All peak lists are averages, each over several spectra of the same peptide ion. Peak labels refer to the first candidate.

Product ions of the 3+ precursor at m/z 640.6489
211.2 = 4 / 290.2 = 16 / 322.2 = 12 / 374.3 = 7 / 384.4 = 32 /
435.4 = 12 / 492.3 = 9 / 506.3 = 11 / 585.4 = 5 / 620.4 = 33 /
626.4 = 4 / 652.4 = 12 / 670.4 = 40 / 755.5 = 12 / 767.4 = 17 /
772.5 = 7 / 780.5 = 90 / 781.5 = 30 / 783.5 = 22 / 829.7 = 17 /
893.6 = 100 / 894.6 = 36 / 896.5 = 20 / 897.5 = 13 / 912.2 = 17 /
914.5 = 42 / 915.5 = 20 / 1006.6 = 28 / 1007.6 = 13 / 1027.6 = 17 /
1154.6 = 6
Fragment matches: 620.4 is y6; 780.5 is y7 +C(cam); 893.6 is y8 +L; 1006.6 is y9 +I; 912.2 is y16^2+; 767.4 is b7; 384.4 is b7^2+; 914.5 is b8 +F; 1027.6 is b9 +I; 374.3 is y4-H2O; 829.7 is y15-H2O^2+; 896.5 is b8-H2O; 492.3 is y13-H2O^3+ or y13-NH3^3+; 781.5 is y7 isotope; 894.6 is y8 isotope; 897.5 is b8-H2O isotope; 915.5 is b8 isotope; 1007.6 is y9 isotope
Rank 1: PFPSHSNFILC(cam)EVTSGK - 90%
Molecular formula: C86H130N22O26S
Calculated monoisotopic mass: 1918.9247 Da
Order not fixed by the main ion series: F2-N7, E12-K17

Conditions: Origin (species): Zea mays. Precursor fragmentation: HCD. The fragment scans are low resolution (about ±0.5 m/z).